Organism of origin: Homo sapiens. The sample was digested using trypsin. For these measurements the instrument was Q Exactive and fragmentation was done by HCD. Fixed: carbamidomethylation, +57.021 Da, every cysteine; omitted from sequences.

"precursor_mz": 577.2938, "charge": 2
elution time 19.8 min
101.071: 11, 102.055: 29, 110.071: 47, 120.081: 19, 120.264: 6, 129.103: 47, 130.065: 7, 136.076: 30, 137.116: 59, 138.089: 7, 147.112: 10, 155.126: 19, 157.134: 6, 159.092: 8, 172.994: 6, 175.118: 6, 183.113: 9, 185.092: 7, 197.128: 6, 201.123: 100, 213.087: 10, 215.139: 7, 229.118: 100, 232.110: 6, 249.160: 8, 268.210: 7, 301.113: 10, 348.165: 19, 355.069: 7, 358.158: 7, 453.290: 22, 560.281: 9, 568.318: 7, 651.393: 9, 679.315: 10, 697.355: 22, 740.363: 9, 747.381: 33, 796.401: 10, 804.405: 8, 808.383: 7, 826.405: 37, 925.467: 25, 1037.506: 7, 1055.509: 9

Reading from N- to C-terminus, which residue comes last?
K, that is, lysine.

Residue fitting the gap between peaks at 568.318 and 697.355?
The residue matching the gap of 129.037 is glutamate (E), residue mass 129.043.

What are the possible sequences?
VEVEEDGQLK[Label:13C(6)15N(2)]
Confidence: very high, 99%
Alternative assignments: none found

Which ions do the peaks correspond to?
201.123: a2
229.118: b2
137.116: y1-H2O
826.405: y7
102.055: imm(E)
925.467: y8
453.290: y4
697.355: y6
155.126: y1
101.071: imm(Q)
301.113: int. DGQ
568.318: y5
268.210: y2
808.383: y7-H2O
358.158: int. EVE

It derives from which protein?
DnaJ homolog subfamily B member 6 (DNAJB6, O75190), residues 216 to 225 (not unique: other genes encoding it, 2).

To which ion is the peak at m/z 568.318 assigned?
Identity of m/z 568.318: y5 - the last 5 residues (DGQLK), charge 1+.

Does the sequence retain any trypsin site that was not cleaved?
No missed sites.